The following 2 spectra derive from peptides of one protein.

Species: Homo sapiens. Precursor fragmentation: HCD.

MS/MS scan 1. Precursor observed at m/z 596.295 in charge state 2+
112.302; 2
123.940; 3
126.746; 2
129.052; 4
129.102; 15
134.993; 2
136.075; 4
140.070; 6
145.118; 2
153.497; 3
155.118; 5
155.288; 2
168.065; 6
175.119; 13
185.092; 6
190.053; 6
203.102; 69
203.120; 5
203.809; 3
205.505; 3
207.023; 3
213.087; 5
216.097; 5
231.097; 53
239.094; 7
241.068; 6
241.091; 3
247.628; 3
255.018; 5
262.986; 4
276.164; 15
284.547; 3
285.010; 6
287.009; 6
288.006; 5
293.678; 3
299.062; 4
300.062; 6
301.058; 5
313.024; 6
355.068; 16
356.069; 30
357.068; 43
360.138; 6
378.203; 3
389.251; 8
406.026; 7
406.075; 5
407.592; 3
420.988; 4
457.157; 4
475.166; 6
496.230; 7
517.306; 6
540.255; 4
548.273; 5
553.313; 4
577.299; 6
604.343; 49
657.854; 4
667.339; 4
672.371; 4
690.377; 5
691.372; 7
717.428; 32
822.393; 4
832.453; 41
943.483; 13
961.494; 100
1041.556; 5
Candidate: TEEDLSQLTR (confident, 99%)
Assigned peaks: 175.119 [y1]; 203.102 [a2]; 213.087 [b2-18]; 216.097 [int SQ]; 231.097 [b2]; 276.164 [y2]; 360.138 [b3]; 389.251 [y3]; 457.157 [b4-18]; 475.166 [b4]; 517.306 [y4]; 604.343 [y5]; 717.428 [y6]; 832.453 [y7]; 943.483 [y8-18]; 961.494 [y8]

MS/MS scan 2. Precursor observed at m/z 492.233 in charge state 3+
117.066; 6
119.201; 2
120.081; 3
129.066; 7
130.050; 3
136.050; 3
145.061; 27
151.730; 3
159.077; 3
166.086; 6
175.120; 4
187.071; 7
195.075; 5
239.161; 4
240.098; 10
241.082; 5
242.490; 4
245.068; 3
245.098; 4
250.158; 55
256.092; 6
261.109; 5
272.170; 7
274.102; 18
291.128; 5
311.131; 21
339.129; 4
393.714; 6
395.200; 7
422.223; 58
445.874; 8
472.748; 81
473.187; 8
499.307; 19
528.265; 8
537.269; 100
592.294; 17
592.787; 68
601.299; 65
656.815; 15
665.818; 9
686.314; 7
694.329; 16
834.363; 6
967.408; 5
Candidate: SGEQETGATDARPR (confident, 99%)
Assigned peaks: 117.066 [a2]; 129.066 [int GA]; 145.061 [b2]; 159.077 [int TG]; 175.120 [y1]; 187.071 [int GE]; 250.158 [y4^2]; 256.092 [b3-18]; 272.170 [y2]; 274.102 [b3]; 393.714 [y7^2]; 422.223 [y8^2]; 472.748 [y9^2]; 499.307 [y4]; 528.265 [y10-18^2]; 537.269 [y10^2]; 592.294 [y11-18^2]; 592.787 [y11-17^2]; 601.299 [y11^2]; 656.815 [y12-18^2]; 665.818 [y12^2]; 694.329 [y13^2]

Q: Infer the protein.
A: DnaJ homolog subfamily C member 1 (DNAJC1, Q96KC8).

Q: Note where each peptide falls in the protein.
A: TEEDLSQLTR (331-340), SGEQETGATDARPR (430-443).

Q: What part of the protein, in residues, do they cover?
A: Covered residues: 24/554 (4%).